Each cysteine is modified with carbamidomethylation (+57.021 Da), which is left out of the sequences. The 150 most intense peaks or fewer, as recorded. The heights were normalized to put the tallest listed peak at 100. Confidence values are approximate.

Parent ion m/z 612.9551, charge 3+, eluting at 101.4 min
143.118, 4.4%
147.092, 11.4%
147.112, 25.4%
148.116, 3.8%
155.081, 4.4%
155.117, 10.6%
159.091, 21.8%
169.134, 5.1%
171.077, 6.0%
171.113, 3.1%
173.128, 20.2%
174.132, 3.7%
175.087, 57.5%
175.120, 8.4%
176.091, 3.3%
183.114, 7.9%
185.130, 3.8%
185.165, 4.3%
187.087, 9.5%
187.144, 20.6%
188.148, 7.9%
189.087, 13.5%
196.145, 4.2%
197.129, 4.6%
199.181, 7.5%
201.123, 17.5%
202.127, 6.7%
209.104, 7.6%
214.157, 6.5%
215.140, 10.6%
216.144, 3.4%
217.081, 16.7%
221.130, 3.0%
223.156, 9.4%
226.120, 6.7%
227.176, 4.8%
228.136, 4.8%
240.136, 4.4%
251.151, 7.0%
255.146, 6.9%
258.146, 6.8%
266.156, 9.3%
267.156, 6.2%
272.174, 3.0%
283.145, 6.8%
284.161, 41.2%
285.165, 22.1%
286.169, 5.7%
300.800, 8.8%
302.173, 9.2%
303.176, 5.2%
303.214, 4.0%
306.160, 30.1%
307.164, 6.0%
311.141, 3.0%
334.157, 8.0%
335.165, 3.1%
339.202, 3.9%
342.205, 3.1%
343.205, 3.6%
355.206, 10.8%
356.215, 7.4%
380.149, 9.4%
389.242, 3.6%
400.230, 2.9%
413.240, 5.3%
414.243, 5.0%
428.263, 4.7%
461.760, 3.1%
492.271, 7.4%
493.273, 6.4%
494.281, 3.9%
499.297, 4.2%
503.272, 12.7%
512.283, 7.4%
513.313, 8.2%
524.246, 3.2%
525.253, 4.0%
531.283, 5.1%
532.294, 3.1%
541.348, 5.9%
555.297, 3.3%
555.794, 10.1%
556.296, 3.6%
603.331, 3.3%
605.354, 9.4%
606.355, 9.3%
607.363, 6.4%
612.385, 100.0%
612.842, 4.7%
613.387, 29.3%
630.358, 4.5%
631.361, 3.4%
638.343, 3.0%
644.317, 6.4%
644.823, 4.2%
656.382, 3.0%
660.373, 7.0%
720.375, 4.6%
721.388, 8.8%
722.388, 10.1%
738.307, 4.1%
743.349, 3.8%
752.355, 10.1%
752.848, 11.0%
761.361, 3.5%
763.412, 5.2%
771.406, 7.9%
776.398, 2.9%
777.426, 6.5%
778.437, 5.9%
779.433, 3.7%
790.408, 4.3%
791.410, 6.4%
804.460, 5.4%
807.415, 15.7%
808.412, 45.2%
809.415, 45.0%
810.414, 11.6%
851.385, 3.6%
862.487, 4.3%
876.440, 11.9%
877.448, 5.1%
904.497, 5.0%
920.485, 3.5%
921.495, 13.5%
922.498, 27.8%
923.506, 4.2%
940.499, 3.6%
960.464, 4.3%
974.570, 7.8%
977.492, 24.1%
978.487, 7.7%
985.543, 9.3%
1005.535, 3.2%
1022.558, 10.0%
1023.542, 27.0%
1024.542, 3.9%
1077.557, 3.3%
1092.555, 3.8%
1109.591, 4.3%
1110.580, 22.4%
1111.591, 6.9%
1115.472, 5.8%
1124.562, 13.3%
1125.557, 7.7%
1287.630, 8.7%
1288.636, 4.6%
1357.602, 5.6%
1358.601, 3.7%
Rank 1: FWSEYFTTDRDLEK
P(correct): 99%
Elemental formula: C85H117N19O27
Mass error: +3.7 ppm
Cleavages seen: 8 of 13
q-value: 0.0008
From protein: Arylacetamide deacetylase (Aadac, Q9QZH8)
Position in protein: 248-261
Neutral mass: 1835.843 Da
Order taken from the database: F1-W2, S3-E4, T8-D9, R10-D11, L12-E13
What each peak is: 147.112 (y1); 148.116 (y1 M+1); 159.091 (W immonium); 258.146 (y2-H2O); 306.160 (a2); 307.164 (a2 M+1); 334.157 (b2); 389.242 (y3); 644.317 (y10(2+)); 644.823 (y10(2+) M+1); 660.373 (y5); 743.349 (y12-H2O(2+)); 752.355 (y12(2+)); 876.440 (y7); 877.448 (y7 M+1); 960.464 (y8-NH3); 977.492 (y8); 978.487 (y8 M+1); 1124.562 (y9); 1125.557 (y9 M+1); 1287.630 (y10); 1288.636 (y10 M+1)

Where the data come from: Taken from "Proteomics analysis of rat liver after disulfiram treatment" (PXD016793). Organism of origin: Rattus norvegicus. Recorded for this sample: strain: Sprague-Dawley; material: liver; treatment: none (standard diet alone); dose: 0 mg/kg body weight; medium: standard diet; time: 12 weeks. Protein cleavage by trypsin. Instrument: Q Exactive, HCD.